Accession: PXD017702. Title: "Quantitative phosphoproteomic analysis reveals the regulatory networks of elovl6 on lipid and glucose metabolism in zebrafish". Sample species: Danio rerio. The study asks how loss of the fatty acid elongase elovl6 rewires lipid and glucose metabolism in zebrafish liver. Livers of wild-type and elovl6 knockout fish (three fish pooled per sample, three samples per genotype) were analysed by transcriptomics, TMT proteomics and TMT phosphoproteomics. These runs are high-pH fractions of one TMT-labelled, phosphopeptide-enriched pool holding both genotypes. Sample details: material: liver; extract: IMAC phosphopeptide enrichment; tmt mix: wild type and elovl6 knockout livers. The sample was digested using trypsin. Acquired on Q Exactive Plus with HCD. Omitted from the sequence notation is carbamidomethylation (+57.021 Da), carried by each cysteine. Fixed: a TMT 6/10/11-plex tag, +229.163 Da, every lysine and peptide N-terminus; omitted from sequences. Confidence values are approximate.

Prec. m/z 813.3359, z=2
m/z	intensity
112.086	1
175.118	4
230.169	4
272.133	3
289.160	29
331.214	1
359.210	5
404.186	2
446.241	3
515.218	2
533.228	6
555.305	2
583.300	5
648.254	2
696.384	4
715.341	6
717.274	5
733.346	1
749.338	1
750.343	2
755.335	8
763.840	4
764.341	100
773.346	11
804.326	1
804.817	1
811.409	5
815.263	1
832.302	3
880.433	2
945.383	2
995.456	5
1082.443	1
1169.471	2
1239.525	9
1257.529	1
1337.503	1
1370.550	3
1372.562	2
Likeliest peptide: ESHIDS[Phospho]DEDNR
Estimated confidence: 0.99
Formula: C58[13C]4H98N18[15N]O30P
Precursor error: +0.2 ppm
Matched intensity: 84%
Cleavages seen: 10 of 10
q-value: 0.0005
Organism: Danio rerio
Residues the ladder does not order: none
Fragment matches:
Imm-R-NH3	112.086
y(1)	175.118
cleaved tag	230.169
y(2)-NH3	272.133
y(2)	289.160
a(1)	331.214
b(1)	359.210
y(3)	404.186
b(2)	446.241
y(4)-H2O	515.218
y(4)	533.228
a(3)	555.305
b(3)	583.300
y(5)	648.254
b(4)	696.384
y(6)-H3PO4	717.274
precursor-H3PO4++	764.341
precursor-H2O++	804.326
precursor-NH3++	804.817
b(5)	811.409
y(7)-H3PO4	832.302
b(6)-H3PO4	880.433
y(8)-H3PO4	945.383
b(7)-H3PO4	995.456
y(9)-H3PO4	1082.443
y(10)-H3PO4	1169.471
b(9)-H3PO4	1239.525
b(9)	1337.503